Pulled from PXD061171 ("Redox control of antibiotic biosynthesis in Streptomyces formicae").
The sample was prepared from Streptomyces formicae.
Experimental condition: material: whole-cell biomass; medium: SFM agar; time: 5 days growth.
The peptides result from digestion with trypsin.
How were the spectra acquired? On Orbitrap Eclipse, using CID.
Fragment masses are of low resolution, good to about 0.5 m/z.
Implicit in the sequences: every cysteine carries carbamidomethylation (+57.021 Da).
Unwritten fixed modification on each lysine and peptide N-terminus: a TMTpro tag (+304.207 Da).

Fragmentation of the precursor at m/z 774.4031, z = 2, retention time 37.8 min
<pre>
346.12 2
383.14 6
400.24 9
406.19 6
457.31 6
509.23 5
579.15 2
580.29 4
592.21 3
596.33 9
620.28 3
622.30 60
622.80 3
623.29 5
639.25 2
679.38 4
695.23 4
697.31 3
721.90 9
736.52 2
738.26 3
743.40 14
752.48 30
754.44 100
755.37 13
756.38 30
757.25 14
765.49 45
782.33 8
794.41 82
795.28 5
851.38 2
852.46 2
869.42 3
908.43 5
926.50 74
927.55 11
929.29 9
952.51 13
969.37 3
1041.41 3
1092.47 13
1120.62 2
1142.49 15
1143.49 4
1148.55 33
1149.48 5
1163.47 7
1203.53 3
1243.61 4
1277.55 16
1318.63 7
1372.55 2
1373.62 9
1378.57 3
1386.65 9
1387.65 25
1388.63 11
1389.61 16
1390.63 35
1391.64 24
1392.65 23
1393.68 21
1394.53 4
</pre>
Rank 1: TTDGDGTPVPQR, firm, 99%
Modified residues: only the fixed ones | Explained intensity: 57% | Bonds covered: 9 of 11 | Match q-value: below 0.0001 | Source protein: Transcriptional regulator, TetR family (KY5_1550c, A0A291Q4V8) | Protein's organism: Streptomyces formicae | Measured neutral mass: 1546.792 Da
Peaks accounted for: 754.44: y7, 794.41: b5, 926.50: y9, 622.30: b3, 765.49: parent-H2O++, 1148.55: b9, 1142.49: y11, 755.37: y7 isotope, 952.51: b7, 927.55: y9 isotope, 1373.62: b11, 596.33: y5, 400.24: y3, 383.14: y3-NH3, 406.19: b1, 908.43: y9-H2O, 795.28: b5 isotope, 1149.48: b9 isotope, 1143.49: y11 isotope, 697.31: y6, 1041.41: y10, 869.42: y8, 1120.62: a9, 736.52: y7-H2O, 852.46: y8-NH3